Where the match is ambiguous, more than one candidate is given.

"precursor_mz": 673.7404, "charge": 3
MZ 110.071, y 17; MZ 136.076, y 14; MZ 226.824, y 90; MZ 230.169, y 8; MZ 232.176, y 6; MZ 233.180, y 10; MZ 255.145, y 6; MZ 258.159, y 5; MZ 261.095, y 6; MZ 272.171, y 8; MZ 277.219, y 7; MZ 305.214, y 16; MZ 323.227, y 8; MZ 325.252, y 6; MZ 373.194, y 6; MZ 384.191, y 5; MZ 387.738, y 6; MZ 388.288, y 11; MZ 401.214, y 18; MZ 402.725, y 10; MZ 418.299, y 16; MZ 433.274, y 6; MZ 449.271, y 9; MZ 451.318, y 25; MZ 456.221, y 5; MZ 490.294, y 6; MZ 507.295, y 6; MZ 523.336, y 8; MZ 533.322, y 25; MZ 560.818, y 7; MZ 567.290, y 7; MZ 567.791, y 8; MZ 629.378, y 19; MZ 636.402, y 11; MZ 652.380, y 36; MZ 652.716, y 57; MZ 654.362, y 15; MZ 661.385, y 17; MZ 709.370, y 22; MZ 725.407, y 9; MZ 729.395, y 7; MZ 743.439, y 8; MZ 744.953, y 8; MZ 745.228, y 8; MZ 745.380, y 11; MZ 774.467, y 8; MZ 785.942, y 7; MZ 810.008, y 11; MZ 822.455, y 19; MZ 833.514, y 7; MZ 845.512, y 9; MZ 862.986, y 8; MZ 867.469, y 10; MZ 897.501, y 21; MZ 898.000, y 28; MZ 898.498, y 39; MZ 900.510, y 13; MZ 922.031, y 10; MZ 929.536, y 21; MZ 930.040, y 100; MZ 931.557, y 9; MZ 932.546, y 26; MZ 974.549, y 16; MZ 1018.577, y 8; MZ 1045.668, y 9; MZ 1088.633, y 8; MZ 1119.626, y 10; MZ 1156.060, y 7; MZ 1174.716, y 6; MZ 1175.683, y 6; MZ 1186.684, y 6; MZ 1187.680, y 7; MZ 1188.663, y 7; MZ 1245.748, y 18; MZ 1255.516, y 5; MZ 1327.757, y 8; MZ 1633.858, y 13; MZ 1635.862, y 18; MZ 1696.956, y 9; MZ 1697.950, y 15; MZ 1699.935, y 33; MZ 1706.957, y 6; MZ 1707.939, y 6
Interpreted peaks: [(401.214, "y3"), (833.514, "y4"), (1045.668, "y6"), (523.336, "y6²⁺"), (1174.716, "y7"), (1245.748, "y8"), (418.299, "b1"), (533.322, "b2"), (661.385, "b3"), (774.467, "b4"), (845.512, "b5"), (974.549, "b6"), (1186.684, "b8"), (810.008, "b9²⁺"), (384.191, "y3-NH3"), (305.214, "cleaved tag"), (1187.680, "b8+i")]
Best match: (+304.21)-LDQLAEIVK(+304.21)PQ(+0.98)R
Posterior probability: 95%
PTMs: a TMTpro tag on the N-terminus, a TMTpro tag on K9 and deamidation on Q11 | Calculated mass: 2018.2021 Da | Mass error: -1.4 ppm | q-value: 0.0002 | Observed mass: 2018.199 Da

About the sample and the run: The protein sample was treated with trypsin for digestion. Tandem mass spectra were obtained on Orbitrap Fusion Lumos.